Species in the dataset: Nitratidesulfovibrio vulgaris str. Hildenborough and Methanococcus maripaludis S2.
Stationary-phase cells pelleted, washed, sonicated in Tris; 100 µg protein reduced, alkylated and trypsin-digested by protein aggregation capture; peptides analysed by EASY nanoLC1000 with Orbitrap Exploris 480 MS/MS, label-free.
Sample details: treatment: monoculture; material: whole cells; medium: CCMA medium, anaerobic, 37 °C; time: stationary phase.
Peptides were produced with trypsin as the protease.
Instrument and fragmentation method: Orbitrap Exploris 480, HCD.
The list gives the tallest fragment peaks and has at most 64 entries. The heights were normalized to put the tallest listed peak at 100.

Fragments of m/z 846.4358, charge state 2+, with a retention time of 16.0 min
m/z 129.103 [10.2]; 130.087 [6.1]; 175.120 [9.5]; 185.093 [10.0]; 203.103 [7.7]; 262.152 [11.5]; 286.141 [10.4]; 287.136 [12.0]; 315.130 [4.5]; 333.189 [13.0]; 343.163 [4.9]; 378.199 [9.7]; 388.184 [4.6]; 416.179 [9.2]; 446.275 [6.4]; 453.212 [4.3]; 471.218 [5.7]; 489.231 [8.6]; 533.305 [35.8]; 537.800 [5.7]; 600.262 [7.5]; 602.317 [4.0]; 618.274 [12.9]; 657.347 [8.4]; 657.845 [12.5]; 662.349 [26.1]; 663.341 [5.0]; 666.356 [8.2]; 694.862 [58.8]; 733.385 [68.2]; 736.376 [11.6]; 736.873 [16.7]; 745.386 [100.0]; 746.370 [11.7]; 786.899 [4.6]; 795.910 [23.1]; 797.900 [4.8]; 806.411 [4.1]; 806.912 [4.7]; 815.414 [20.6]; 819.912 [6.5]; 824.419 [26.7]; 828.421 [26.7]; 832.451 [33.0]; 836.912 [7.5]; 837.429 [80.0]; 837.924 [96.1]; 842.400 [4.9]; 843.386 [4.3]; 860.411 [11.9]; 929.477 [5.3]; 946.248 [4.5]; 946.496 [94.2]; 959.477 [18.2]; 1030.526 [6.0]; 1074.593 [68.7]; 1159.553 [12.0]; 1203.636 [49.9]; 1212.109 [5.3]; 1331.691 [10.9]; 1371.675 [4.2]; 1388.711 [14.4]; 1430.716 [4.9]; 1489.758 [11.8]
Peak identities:
mz,ion
175.120,y1 +R
262.152,y2 +S
333.189,y3 +A
446.275,y4 +L
533.305,y5 +S
662.349,y6 +E
733.385,y7 +A
832.451,y8 +V
946.496,y9 +N
1074.593,y10 +K
537.800,y10²⁺
1203.636,y11 +E
602.317,y11²⁺
1331.691,y12 +Q
666.356,y12²⁺
1388.711,y13 +G
694.862,y13²⁺
1489.758,y14 +T
745.386,y14²⁺
795.910,y15²⁺ +T
203.103,b2 +TT
489.231,b5 +TGQ
618.274,b6 +E
746.370,b7 +K
860.411,b8 +N
959.477,b9 +V
1030.526,b10 +A
1159.553,b11 +E
1430.716,b14 +SLA
929.477,y9-NH3
657.347,y12-H2O²⁺
657.845,y12-NH3²⁺
1371.675,y13-NH3
736.376,y14-H2O²⁺
736.873,y14-NH3²⁺
786.899,y15-H2O²⁺
185.093,b2-H2O
286.141,b3-H2O
343.163,b4-H2O
471.218,b5-H2O
600.262,b6-H2O
842.400,b8-H2O
843.386,b8-NH3
837.429,prec-H2O²⁺
837.924,prec-NH3²⁺
287.136,int(TGQ)
315.130,int(GQE)
388.184,int(TTGQ)
416.179,int(TGQE)
Hits:
#1 TTTGQEKNVAESLASR - confident, 99%
Modified residues: none | Formula: C68H118N22O28 | Mass error: +5.0 ppm | Explained intensity: 88% | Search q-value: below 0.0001 | Source protein: Transcription elongation factor Spt5 (spt5, Q6LXB8) | Residues: 7-22 | Precursor neutral mass: 1690.857 Da